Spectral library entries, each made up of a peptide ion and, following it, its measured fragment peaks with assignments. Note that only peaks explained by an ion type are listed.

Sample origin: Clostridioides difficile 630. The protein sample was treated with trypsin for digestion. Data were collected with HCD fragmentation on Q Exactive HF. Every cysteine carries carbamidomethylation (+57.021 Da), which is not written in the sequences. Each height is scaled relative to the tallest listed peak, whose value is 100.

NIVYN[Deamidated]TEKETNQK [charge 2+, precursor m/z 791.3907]
129.103 9 y1-H2O
130.086 3 y1-NH3
136.076 9 Imm-Y
147.113 3 y1
200.139 100 a2
228.134 57 b2
258.143 3 y2-NH3
327.204 20 b3
490.262 5 b4
619.302 10 y5
628.291 5 y10++
677.833 13 y11++
747.409 13 y6
876.445 3 y7
977.491 10 y8
1092.517 19 b9
1238.567 4 y10-NH3
1255.586 43 y10
1337.640 4 y11-NH3
1354.651 20 y11
ID confidence: very strong